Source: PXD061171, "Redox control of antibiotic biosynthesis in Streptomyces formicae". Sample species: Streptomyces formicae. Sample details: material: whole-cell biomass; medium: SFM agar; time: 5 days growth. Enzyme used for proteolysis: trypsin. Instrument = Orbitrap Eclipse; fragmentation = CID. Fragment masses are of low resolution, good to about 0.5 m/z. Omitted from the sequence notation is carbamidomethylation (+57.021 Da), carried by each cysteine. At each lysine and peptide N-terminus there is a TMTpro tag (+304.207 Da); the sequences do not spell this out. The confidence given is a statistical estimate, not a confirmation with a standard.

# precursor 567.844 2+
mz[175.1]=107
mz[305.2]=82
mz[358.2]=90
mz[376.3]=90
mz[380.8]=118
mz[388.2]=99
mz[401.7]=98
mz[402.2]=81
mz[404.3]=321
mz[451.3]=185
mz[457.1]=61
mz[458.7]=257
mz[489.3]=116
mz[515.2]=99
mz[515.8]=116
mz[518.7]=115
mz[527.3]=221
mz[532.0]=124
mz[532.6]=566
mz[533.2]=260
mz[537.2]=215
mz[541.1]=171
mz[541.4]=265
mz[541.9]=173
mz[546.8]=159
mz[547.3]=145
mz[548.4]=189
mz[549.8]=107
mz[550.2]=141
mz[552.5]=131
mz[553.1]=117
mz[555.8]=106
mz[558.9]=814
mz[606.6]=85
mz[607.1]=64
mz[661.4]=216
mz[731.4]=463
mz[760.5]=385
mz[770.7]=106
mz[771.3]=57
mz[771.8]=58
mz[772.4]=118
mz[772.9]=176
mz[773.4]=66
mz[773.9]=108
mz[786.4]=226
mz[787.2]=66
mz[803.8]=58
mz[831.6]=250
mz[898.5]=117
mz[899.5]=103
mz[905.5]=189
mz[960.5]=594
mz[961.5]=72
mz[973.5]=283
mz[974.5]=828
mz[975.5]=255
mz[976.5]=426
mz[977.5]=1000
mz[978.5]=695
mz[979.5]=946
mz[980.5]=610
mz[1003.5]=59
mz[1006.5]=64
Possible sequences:
- VGSLVAER, secure
Monoisotopic mass: 1133.6729 Da
Share of listed intensity explained: 25%
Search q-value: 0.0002
Neutral mass: 1133.673 Da
Identified fragments:
ion	m/z
y1	175.1
y3-17	358.2
a1	376.3
b1	404.3
y4-17	457.1
b3	548.4
precursor-18^2	558.9
b4	661.4
y7	731.4
b5	760.5
b6	831.6
b7	960.5
b7 isotope	961.5